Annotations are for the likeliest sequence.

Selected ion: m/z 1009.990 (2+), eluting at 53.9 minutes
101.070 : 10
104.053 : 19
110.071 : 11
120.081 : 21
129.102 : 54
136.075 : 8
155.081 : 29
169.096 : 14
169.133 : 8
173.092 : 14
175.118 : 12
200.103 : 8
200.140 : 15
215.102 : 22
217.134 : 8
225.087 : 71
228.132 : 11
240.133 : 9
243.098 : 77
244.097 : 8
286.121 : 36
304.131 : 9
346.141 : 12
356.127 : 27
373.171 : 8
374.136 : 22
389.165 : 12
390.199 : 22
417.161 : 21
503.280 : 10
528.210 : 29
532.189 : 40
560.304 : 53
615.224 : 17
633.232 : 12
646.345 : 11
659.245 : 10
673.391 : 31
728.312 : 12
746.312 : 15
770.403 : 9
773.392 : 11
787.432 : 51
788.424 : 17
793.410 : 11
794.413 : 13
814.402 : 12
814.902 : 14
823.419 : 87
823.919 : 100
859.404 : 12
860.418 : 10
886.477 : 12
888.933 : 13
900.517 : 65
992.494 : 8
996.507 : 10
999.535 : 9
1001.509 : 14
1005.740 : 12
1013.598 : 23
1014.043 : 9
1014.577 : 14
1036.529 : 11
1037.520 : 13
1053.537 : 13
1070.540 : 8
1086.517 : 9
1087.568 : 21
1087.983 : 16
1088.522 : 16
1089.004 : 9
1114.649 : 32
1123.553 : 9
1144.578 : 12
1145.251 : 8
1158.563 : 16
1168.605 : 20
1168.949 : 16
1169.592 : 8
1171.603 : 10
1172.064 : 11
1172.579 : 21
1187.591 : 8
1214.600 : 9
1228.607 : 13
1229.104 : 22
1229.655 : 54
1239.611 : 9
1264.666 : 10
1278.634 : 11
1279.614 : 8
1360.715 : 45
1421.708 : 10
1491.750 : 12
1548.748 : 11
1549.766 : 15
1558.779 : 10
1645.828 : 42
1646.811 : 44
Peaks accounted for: 390.199 [y3], 503.280 [y4], 560.304 [y5], 673.391 [y6], 787.432 [y7], 900.517 [y8], 1013.598 [y9], 1114.649 [y10], 1229.655 [y11], 1360.715 [y12], 1491.750 [y13], 1645.828 [y15], 823.419 [y15 2+], 888.933 [y16 2+], 243.098 [b2], 374.136 [b3], 528.210 [b5], 659.245 [b6], 129.102 [y1-H2O], 373.171 [y3-NH3], 770.403 [y7-NH3], 814.402 [y15-H2O 2+], 814.902 [y15-NH3 2+], 225.087 [b2-H2O], 356.127 [b3-H2O], 215.102 [a2], 346.141 [a3], 155.081 [internal PG], 200.140 [internal LN-CO], 228.132 [internal LN], 286.121 [internal MPG], 417.161 [internal MPGM], 532.189 [internal PGMMD], 104.053 [immonium M], 823.919 [y15 2+ M+1]
Call: (+26.02)-ESMPGMMDTILNLGLNEK
Posterior probability: 85%
Could also be: something else (15%)
Modifications: an acetaldehyde adduct on the N-terminus
Explained intensity: 59%
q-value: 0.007
Protein match: Pyruvate, phosphate dikinase (Amuc_1974, B2UNS1)
Measured neutral mass: 2017.965 Da

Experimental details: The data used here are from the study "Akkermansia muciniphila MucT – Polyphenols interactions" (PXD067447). Sample species: Akkermansia muciniphila ATCC BAA-835. Conditions of this sample: strain: MucT (ATCC BAA-835); material: cells; medium: basal medium; treatment: vehicle control; time: 12 h. Proteins were cut into peptides with trypsin. Acquisition: HCD on Orbitrap Exploris 480.